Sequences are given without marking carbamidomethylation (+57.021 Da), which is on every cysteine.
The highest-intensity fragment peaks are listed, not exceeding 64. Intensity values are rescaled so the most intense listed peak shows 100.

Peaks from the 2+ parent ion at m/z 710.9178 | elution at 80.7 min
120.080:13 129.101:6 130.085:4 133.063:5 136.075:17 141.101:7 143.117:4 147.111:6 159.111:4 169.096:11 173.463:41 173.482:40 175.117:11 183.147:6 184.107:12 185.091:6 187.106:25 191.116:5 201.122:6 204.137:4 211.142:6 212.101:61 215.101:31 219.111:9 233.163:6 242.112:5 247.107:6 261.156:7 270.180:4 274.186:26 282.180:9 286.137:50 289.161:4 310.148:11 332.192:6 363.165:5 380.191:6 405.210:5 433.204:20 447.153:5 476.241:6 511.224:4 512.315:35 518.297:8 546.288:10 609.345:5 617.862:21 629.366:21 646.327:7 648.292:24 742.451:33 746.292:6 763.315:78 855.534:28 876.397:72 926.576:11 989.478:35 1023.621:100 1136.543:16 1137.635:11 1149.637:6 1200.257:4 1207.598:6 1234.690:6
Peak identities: y1 +R (175.117) | y2 +N (289.161) | y5 +NLL (629.366) | y6 +L (742.451) | y7 +L (855.534) | y8 +A (926.576) | y9 +P (1023.621) | y9 2+ (512.315) | y11 2+ +PN (617.862) | b2 +VS (187.106) | y11-NH3 2+ (609.345) | b2-H2O (169.096) | b4-H2O (380.191) | a2 (159.111) | internal PAL (282.180)
What it could be:
1. VSPNPALLNLLNR (confidence 0.99)
Modifications: none
Formula: C63H109N19O18
Calculated mass: 1419.8198 Da
Backbone bonds with an ion: 8 of 12
Observed mass: 1419.821 Da
Residues the ladder does not order: V1-S2, P3-N4, N9-L11
Apparently also in the isolation window: DVAFLIDGSDDVR, charge 2, m/z 711.35; its peaks: b2 (215.101) | y2 (274.186) | b3 (286.137) | b4 (433.204) | b5 (546.288) | y6 (648.292) | y7 (763.315) | y8 (876.397) | y9 (989.478) | y10 (1136.543)

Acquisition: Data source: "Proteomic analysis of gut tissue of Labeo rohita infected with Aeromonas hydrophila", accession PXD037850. organism=Labeo rohita. The protease here was trypsin. Fragmentation by HCD; spectra measured on Orbitrap Fusion.